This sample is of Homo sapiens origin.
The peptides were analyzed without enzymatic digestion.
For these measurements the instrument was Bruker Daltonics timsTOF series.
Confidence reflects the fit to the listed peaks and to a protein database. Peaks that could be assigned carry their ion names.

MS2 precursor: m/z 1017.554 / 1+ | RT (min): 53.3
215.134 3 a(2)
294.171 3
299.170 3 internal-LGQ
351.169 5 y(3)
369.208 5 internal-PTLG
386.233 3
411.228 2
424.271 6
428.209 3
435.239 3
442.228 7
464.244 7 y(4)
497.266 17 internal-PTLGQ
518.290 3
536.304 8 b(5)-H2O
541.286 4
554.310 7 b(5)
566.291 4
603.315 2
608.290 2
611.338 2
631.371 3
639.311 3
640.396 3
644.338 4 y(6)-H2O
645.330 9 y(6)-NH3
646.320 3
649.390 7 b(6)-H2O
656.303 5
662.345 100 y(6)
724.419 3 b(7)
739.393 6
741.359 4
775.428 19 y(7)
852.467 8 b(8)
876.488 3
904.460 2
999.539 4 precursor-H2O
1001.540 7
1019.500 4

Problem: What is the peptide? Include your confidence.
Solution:
1) EIIPTLGQF (confidence 0.99)

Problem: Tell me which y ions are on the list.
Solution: y3, y4, y6 and y7.

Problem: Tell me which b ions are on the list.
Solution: b5, b7 and b8.

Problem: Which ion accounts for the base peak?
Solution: The signal at m/z 662.345 corresponds to y(6), namely the last 6 residues (PTLGQF), charge 1+.

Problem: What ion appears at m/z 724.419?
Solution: m/z 724.419: b(7), the first 7 residues (EIIPTLG), charge 1+.